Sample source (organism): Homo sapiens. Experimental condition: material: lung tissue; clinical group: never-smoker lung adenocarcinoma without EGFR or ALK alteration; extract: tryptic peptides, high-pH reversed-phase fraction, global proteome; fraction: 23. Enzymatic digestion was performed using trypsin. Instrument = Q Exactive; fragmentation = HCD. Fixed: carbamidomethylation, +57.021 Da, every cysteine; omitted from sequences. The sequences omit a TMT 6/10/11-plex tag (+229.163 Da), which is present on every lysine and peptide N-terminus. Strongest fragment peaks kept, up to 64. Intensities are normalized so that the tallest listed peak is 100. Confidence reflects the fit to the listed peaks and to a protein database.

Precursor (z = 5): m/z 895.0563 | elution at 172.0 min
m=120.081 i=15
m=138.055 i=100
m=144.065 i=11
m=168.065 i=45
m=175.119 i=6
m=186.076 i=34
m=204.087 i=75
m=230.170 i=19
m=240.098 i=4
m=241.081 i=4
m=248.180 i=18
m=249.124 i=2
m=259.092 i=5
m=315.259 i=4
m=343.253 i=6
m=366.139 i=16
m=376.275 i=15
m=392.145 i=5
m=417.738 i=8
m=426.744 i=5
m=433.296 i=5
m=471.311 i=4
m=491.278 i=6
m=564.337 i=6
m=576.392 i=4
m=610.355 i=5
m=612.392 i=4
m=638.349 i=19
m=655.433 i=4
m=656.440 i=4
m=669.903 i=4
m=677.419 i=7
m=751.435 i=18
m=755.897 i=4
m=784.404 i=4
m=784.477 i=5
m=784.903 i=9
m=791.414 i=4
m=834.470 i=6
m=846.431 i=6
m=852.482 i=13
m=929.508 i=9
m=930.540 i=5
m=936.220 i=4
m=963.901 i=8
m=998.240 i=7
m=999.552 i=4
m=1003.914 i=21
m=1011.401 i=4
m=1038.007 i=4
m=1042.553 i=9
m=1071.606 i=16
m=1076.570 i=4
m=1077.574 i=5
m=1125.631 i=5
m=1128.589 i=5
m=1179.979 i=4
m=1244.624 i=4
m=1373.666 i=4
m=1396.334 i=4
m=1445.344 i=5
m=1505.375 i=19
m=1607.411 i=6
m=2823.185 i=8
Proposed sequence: LGALN[Glycan:HexNAc5Hex4]SSLQLLEDRLHQLSLK picked at isotope +1 (confidence 0.90)
Mods: an N-glycan of composition HexNAc5Hex4 on N5
Cleavages seen: 6 of 20
Protein match: EMILIN-1 (EMILIN1, Q9Y6C2)
Observed mass: 4470.245 Da (M+1 peak)
Order not shown by the fragments: G2-A3, L4-E12, R14-L18, S19-L20
Labelled peaks: 376.275 = y1, 576.392 = y3, 612.392 = y8(2+), 669.903 = y9(2+), 343.253 = b1, 471.311 = b3, 315.259 = a1, 138.055 = HexNAc fragment oxonium, 144.065 = HexNAc fragment oxonium, 168.065 = HexNAc-2H2O oxonium, 186.076 = HexNAc-H2O oxonium, 204.087 = HexNAc oxonium, 366.139 = HexHexNAc oxonium, 936.220 = Y0(3+), 1003.914 = Y1(3+), 1071.606 = Y2(3+), 1125.631 = Y3(3+), 1505.375 = Y1(2+), 230.170 = intact tag